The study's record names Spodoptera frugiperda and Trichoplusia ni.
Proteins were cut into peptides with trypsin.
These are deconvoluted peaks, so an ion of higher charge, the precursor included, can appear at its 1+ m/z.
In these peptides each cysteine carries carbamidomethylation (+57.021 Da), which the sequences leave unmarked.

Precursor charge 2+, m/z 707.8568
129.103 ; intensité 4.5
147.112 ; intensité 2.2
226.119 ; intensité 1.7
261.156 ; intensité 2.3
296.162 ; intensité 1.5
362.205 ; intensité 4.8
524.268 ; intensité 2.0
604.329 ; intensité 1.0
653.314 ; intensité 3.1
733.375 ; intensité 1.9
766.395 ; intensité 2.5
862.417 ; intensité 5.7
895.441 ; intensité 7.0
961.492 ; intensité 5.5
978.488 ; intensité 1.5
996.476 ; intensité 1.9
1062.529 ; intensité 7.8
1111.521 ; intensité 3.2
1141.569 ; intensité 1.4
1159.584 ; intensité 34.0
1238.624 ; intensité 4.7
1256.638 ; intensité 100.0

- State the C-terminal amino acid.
  K, that is, lysine.

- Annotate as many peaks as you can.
  147.112 [y1 +K], 261.156 [y2 +N], 362.205 [y3 +T], 604.329 [y5 +LE], 733.375 [y6 +E], 862.417 [y7 +E], 961.492 [y8 +V], 1062.529 [y9 +T], 1159.584 [y10 +P], 1256.638 [y11 +P], 129.103 [y1-H2O], 1141.569 [y10-H2O], 1238.624 [y11-H2O], 296.162 [int(PPT)], 524.268 [int(PPTVE)], 653.314 [int(PPTVEE)]

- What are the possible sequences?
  {"ASPPTVEELETNK": 0.99}

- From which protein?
  Golgi-specific brefeldin A-resistance guanine nucleotide exchange factor 1 (LOC113503891, A0A7E5WNB1, Trichoplusia ni), residues 928 to 940 (not unique: other genes encoding it, 2).

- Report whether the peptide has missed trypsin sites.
  Zero missed sites.

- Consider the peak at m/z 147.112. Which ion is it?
  m/z 147.112 is y1: the last residue (K), charge 1+.